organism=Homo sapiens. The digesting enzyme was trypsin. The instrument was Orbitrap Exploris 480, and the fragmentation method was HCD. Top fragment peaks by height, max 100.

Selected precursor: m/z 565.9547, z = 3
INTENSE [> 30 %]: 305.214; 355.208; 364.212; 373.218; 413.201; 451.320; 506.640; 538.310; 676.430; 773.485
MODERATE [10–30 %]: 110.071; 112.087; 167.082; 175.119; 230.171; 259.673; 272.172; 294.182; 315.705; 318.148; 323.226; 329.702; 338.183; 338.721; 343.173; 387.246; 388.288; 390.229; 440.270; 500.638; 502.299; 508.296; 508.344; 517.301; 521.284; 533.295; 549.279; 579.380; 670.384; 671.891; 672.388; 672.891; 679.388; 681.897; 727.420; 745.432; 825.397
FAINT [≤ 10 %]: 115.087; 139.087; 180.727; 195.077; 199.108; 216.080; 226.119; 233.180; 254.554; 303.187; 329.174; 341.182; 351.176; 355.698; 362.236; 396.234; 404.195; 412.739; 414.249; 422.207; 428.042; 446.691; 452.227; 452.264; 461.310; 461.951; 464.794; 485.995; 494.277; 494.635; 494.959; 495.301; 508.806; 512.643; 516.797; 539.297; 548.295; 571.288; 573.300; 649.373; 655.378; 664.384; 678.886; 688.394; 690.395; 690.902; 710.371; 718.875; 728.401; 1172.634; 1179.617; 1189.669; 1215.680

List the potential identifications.
(tmtpro)-GRS(ph)AS(ph)PPQK(tmtpro)
How sure: 0.99

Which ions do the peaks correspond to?
112.09 is R-NH3 immonium | 259.67 is b(2)(2+) | 294.18 is b(3)-H3PO4(2+) | 305.21 is cleaved tag | 329.70 is b(4)-H3PO4(2+) | 338.72 is y(3)(2+) | 343.17 is b(3)(2+) | 362.24 is b(1) | 387.25 is y(4)(2+) | 413.20 is b(5)-H3PO4(2+) | 451.32 is y(1) | 533.30 is p-H3PO4(3+) | 579.38 is y(2) | 676.43 is y(3) | 773.49 is y(4) | 825.40 is b(5)-H3PO4

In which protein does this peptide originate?
RNA polymerase II elongation factor ELL (ELL, P55199), residues 315 to 323.

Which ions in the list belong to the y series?
y1, y2, y3 and y4.

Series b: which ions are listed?
b1, b2 and b3.